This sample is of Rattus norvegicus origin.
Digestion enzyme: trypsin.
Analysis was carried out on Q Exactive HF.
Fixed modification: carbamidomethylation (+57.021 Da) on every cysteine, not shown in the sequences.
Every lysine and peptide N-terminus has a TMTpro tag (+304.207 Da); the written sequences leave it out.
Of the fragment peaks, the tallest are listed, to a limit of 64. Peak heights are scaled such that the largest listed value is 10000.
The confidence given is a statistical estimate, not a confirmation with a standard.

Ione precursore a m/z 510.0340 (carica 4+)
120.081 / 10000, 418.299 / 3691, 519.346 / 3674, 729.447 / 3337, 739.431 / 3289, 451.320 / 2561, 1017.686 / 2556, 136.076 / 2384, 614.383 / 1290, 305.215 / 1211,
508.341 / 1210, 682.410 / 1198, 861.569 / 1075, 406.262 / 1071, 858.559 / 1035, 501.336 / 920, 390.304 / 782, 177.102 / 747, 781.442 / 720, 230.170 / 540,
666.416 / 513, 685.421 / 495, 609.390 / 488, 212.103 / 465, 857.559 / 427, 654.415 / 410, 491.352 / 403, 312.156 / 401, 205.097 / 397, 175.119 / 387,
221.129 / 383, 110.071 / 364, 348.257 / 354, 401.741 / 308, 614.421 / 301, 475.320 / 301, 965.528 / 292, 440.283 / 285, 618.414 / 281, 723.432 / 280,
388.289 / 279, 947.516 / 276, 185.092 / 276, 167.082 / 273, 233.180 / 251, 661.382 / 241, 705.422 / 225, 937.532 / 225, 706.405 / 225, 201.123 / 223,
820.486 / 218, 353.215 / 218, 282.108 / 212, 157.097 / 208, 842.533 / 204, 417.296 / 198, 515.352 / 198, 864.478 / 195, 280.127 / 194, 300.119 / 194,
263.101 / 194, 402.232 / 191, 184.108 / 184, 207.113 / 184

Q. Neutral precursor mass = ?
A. 2036.107 Da, i.e. (m/z − 1.00728) × 4.

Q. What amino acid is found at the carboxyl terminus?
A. Lysine, symbol K.

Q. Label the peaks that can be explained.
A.
m/z 451.320: y1 +K
m/z 508.341: y2 +G
m/z 609.390: y3 +T
m/z 723.432: y4 +N
m/z 820.486: y5 +P
m/z 418.299: b1 +L
m/z 519.346: b2 +T
m/z 666.416: b3 +F
m/z 781.442: b4 +D
m/z 705.422: y4-H2O
m/z 706.405: y4-NH3
m/z 353.215: y4-H2O++
m/z 401.741: y5-H2O++
m/z 402.232: y5-NH3++
m/z 501.336: b2-H2O
m/z 864.478: b5-H2O
m/z 965.528: b6-H2O
m/z 390.304: a1
m/z 491.352: a2
m/z 157.097: int. SP-CO
m/z 167.082: int. SP-H2O
m/z 184.108: int. PN-CO
m/z 185.092: int. SP
m/z 212.103: int. PN
m/z 263.101: int. FD
m/z 120.081: immonium F
m/z 305.215: tag ion

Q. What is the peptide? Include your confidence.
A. LTFDTTFSPNTGK (99%)

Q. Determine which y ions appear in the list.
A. y1, y2, y3, y4 and y5.